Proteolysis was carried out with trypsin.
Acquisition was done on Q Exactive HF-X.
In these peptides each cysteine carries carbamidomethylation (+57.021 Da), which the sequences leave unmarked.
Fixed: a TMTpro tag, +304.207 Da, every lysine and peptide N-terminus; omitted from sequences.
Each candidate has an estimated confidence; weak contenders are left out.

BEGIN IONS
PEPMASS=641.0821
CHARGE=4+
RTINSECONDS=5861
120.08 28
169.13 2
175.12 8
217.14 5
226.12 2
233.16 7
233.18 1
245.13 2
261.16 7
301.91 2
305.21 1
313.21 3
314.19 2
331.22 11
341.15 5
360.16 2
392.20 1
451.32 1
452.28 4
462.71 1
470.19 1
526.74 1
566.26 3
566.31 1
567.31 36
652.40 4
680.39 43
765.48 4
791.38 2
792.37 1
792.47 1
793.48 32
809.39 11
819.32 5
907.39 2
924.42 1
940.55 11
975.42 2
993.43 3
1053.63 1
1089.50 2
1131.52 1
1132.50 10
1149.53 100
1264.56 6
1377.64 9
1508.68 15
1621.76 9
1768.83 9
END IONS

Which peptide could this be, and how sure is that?
FDLIFLMLDPQDEAYDRR
Reliability: near certain

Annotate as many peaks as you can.
175.12 [y1] | 331.22 [y2] | 809.39 [y6] | 924.42 [y7] | 462.71 [y7²⁺] | 526.74 [y8²⁺] | 1149.53 [y9] | 1264.56 [y10] | 1377.64 [y11] | 1508.68 [y12] | 1621.76 [y13] | 1768.83 [y14] | 452.28 [b1] | 567.31 [b2] | 680.39 [b3] | 793.48 [b4] | 940.55 [b5] | 1053.63 [b6] | 313.21 [y2-H2O] | 314.19 [y2-NH3] | 791.38 [y6-H2O] | 792.37 [y6-NH3] | 907.39 [y7-NH3] | 1131.52 [y9-H2O] | 1132.50 [y9-NH3] | 566.26 [y9-H2O²⁺] | 652.40 [a3] | 765.48 [a4] | 217.14 [internal LM-CO] | 226.12 [internal PQ] | 233.16 [internal IF-CO] | 245.13 [internal LM] | 261.16 [internal IF] | 341.15 [internal DPQ] | 360.16 [internal MLD] | 392.20 [internal FLM] | 470.19 [internal PQDE] | 120.08 [immonium F] | 305.21 [intact tag]

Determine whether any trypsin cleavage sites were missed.
Missed sites: 1, after R17.

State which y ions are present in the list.
y1, y2, y6, y7, y8, y9, y10, y11, y12, y13 and y14.